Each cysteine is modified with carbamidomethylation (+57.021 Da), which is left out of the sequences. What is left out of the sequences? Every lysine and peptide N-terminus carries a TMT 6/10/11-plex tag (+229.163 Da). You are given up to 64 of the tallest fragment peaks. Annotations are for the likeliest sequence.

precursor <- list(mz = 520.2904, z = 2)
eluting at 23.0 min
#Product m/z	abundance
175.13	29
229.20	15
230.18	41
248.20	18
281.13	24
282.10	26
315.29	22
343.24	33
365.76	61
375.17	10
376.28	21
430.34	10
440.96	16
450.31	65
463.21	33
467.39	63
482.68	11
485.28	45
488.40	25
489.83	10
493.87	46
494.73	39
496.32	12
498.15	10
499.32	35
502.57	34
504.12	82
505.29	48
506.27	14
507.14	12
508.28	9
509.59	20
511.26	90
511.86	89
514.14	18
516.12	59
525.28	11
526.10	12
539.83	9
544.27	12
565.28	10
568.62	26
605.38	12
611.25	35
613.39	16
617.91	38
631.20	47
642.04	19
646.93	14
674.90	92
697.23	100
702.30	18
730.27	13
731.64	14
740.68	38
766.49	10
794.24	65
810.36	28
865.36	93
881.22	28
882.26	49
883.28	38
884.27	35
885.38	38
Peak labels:
175.13 → y1 +R
496.32 → y4 +SYA
697.23 → y6 +SN
343.24 → b1 +I
430.34 → b2 +S
544.27 → b3 +N
631.20 → b4 +S
794.24 → b5 +Y
865.36 → b6 +A
526.10 → b3-H2O
613.39 → b4-H2O
315.29 → a1
516.12 → a3
511.26 → parent-H2O^2
Assignment: ISNSYAR (90%)
Theoretical neutral mass: 1038.5661 Da; Mass error: +0.1 ppm; Share of listed intensity explained: 28%; Cleavages seen: 6 of 6; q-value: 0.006; From protein: Contactin-4 (Cntn4, Q69Z26); Taxon: Mus musculus

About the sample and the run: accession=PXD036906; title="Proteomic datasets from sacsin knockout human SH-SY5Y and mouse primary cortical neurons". Material from Mus musculus was analysed. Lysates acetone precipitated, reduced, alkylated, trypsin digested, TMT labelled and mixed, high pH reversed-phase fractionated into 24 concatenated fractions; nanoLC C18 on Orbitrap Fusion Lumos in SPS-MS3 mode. The peptides come from proteins digested with trypsin. Fragmented using CID. The fragment scans are low resolution (about ±0.5 m/z).